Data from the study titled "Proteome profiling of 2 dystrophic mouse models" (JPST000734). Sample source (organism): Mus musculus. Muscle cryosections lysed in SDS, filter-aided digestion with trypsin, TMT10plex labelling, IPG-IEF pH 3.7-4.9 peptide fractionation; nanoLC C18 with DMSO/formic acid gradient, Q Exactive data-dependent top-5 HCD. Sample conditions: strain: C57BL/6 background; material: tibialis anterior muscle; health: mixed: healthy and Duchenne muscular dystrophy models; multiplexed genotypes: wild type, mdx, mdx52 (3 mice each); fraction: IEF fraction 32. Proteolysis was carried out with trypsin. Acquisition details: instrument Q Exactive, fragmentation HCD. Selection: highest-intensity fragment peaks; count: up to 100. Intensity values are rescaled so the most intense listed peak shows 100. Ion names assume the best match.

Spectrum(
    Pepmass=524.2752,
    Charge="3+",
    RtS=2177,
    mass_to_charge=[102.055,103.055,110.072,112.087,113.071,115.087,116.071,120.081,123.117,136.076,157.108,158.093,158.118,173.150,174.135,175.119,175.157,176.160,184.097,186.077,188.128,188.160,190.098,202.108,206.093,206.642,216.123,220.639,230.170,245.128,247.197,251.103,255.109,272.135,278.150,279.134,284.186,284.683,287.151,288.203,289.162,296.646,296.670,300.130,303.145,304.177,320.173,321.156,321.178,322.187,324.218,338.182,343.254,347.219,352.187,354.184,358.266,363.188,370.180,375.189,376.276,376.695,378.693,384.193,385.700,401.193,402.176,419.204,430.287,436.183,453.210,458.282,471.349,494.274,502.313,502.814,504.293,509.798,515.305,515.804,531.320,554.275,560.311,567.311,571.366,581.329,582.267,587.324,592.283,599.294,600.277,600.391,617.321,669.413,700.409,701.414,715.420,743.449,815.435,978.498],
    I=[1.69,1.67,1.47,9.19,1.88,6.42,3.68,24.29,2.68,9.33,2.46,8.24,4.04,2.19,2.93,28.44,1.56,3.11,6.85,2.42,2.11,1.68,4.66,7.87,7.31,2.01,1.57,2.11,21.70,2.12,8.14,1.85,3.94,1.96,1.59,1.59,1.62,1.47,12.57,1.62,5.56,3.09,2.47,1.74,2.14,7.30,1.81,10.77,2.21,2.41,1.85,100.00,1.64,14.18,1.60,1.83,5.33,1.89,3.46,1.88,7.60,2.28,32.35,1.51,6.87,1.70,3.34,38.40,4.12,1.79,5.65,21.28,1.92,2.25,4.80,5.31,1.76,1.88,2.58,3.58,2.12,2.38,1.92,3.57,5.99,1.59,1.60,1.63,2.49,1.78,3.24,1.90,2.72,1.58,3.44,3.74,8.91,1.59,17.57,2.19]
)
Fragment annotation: 175.119 = y1 +R, 338.182 = y2 +Y, 453.210 = y3 +D, 378.693 = y5++ +FR, 458.282 = b1 +(tmt)-K(succ), 571.366 = b2 +L, 700.409 = b3 +E, 815.435 = b4 +D, 617.321 = b7++ +FRD, 157.108 = y1-H2O, 158.093 = y1-NH3, 320.173 = y2-H2O, 321.156 = y2-NH3, 436.183 = y3-NH3, 592.283 = y4-NH3, 296.646 = y4-NH3++, 370.180 = y5-NH3++, 430.287 = a1, 272.135 = int RD, 304.177 = int FR, 419.204 = int DFR, 582.267 = int FRDY, 102.055 = imm E, 112.087 = imm R-NH3, 120.081 = imm F, 136.076 = imm Y, 230.170 = intact tag
Possible peptides:
1. (tmt)-K(succ)LEDFRDYR: 0.90
PTMs: a TMT 6/10/11-plex tag on the N-terminus and succinylation on K1
Theoretical neutral mass: 1569.7990 Da
Error: +3.0 ppm
Matched intensity: 61%
Bonds covered: 7 of 8
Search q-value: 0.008
Precursor neutral mass: 1569.804 Da